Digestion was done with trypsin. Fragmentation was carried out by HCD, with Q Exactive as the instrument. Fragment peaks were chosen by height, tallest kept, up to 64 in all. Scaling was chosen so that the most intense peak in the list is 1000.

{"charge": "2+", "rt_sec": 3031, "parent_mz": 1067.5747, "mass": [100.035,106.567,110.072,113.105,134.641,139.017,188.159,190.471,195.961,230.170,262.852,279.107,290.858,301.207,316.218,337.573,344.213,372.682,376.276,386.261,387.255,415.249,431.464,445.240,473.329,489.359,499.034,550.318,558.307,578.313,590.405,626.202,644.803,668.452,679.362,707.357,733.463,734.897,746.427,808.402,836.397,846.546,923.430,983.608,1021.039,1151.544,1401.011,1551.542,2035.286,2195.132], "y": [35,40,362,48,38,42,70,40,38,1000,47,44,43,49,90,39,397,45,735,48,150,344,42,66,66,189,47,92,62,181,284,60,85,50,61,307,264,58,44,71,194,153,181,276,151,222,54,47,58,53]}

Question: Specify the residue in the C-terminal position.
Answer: K, lysine.

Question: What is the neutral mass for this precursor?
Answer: 2133.135 Da, the result of (m/z minus 1.00728) times 2.

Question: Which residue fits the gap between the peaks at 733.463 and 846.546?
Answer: Subtraction gives 113.083, which matches the residue mass of leucine or isoleucine (L/I) (113.084).

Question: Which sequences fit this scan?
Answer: [TMT6plex]-NAYEESLDHLE[Methyl]TLK[TMT6plex] (prob. 90%)

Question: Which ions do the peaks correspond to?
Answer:
immonium H	110.072
intact tag	230.170
a1	316.218
b1	344.213
y1	376.276
a2	387.255
b2	415.249
y2	489.359
a3	550.318
b3	578.313
y3	590.405
b9^2	644.803
a4	679.362
b4	707.357
y4	733.463
a5	808.402
b5	836.397
y5	846.546
b6	923.430
y6	983.608
b8	1151.544

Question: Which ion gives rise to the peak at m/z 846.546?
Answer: The ion at m/z 846.546 is y5, corresponding to the last 5 residues (LETLK), charge 1+.